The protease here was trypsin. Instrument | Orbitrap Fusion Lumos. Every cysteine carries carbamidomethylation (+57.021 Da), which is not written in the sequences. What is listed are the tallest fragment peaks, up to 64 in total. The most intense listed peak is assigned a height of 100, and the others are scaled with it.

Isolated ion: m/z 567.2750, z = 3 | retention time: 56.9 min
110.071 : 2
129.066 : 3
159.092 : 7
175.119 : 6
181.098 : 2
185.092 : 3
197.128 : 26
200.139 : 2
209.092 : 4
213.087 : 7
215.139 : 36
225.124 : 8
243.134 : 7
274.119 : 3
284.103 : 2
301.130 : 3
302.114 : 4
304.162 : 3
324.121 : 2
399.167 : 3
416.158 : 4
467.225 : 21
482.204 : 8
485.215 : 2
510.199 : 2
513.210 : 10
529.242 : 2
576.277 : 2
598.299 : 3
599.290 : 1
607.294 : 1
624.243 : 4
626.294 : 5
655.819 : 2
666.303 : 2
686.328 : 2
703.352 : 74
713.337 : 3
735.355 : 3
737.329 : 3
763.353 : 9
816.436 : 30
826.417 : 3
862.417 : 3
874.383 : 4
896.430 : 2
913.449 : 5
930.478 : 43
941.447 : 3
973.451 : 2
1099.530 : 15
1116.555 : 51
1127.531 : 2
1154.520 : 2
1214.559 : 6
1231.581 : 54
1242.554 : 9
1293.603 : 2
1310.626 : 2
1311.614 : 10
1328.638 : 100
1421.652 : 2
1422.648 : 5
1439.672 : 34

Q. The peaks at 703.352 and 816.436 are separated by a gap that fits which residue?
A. That is a gap of 113.084, so it matches leucine or isoleucine (L/I) (residue mass 113.084).

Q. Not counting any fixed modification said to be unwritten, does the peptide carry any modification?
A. None.

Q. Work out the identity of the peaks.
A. y1+ 175.119, y2+ 304.162, y3+ 467.225, y5+ 703.352, y6+ 816.436, y7+ 930.478, y8+ 1116.555, y9+ 1231.581, y10+ 1328.638, b2+ 243.134, b12++ 763.353, y5-NH3+ 686.328, y7-NH3+ 913.449, y8-NH3+ 1099.530, y9-NH3+ 1214.559, y9-H2O++ 607.294, y10-H2O+ 1310.626, y10-NH3+ 1311.614, y10-H2O++ 655.819, y11-H2O+ 1439.672, b2-H2O+ 225.124, a2+ 215.139, int. PD-CO 185.092, int. PD 213.087, int. DW-CO 274.119, int. WN 301.130, int. DW 302.114, int. PDW 399.167, int. DWN 416.158, int. PDWN 513.210, int. DWNI 529.242, int. PDWNI 626.294, immonium H 110.071, immonium W 159.092

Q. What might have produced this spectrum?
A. EIEPDWNIHVYER
Match probability: 0.99

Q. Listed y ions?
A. y1, y2, y3, y5, y6, y7, y8, y9 and y10.

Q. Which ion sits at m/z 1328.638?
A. m/z 1328.638 corresponds to y10+, i.e. the last 10 residues (PDWNIHVYER), charge 1+.